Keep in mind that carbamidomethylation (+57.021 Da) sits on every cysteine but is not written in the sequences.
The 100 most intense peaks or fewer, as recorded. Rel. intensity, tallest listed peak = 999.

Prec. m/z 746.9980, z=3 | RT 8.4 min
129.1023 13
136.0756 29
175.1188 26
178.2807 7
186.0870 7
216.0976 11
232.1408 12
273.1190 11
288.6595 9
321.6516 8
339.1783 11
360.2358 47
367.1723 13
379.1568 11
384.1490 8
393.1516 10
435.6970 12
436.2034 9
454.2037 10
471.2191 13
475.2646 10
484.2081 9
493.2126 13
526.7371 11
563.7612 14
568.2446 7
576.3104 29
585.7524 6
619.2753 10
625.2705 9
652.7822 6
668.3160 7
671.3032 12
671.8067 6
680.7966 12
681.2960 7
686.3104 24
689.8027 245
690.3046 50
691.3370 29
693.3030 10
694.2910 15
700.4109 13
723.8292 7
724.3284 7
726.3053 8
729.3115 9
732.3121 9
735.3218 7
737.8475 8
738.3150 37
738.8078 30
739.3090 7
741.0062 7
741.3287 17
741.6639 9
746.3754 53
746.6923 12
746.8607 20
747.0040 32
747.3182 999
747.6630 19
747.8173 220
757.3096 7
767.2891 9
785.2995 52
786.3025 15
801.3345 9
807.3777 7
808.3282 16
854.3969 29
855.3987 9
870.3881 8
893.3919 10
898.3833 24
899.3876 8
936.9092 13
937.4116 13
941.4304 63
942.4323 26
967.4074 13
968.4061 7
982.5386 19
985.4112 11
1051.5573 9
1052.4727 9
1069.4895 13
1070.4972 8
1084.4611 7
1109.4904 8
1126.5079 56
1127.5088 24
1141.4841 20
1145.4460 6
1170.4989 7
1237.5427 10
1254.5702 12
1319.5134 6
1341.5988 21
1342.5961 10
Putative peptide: ATGHSGGGCISQGQSYDTDKGR
Certainty: 99%
Modified residues: only the fixed ones | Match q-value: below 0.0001 | From protein: Ketosamine-3-kinase (Fn3krp, Q8K274) | Position in protein: 16-37 | Protein's organism: Mus musculus | Order not shown by the fragments: T2-H4
Fragment ions: 175.1188 y_1, 232.1408 y_2, 360.2358 y_3, 475.2646 y_4, 576.3104 y_5, 288.6595 y_5++, 691.3370 y_6, 854.3969 y_7, 941.4304 y_8, 471.2191 y_8++, 1069.4895 y_9, 1126.5079 y_10, 563.7612 y_10++, 1254.5702 y_11, 1341.5988 y_12, 671.3032 y_12++, 893.3919 y_17++, 936.9092 y_18++, 1084.4611 y_21++, 367.1723 b_4, 454.2037 b_5, 568.2446 b_7, 625.2705 b_8, 785.2995 b_9, 393.1516 b_9++, 898.3833 b_10, 985.4112 b_11, 493.2126 b_11++, 1170.4989 b_13, 585.7524 b_13++, 693.3030 b_15++, 1052.4727 y_9-NH3, 526.7371 y_9-NH3++, 1109.4904 y_10-NH3, 1237.5427 y_11-NH3, 619.2753 y_11-NH3++, 767.2891 b_9-H2O, 384.1490 b_9-H2O++, 967.4074 b_11-H2O, 484.2081 b_11-H2O++, 339.1783 a_4, 757.3096 a_9, 870.3881 a_10, 741.0062 p-H2O+++, 741.3287 p-NH3+++, 186.0870 int. QG, 216.0976 int. SQ, 273.1190 int. SQG, 136.0756 immonium Y, 671.8067 y_12++ M+1, 741.6639 p-NH3+++ M+1, 786.3025 b_9 M+1, 855.3987 y_7 M+1, 899.3876 b_10 M+1, 937.4116 y_18++ M+1, 942.4323 y_8 M+1, 968.4061 b_11-H2O M+1, 1070.4972 y_9 M+1, 1127.5088 y_10 M+1, 1342.5961 y_12 M+1
Probable second peptide in the scan: DGYGGSRDSYSSSR/2 at m/z 747.32, with 686.3104 y_6, 801.3345 y_7, 1145.4460 b_11, 1319.5134 b_13

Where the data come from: Sample species: Mus musculus. Adult mouse testis lysate in nondenaturing buffer; IP with anti-SMG6, anti-SMG7 or rabbit IgG on Dynabeads Protein G; washed; nanoLC (C18, 30 min gradient) Orbitrap MS with HCD data-dependent acquisition. Sample details: material: chromatoid body from testis; genotype: control (Smg6 floxed, Ngn3-Cre negative); extract: DDX4 immunoprecipitation (chromatoid body isolation). Proteins were subjected to digestion with trypsin. The spectra come from LTQ Orbitrap Elite, and fragmentation was by HCD.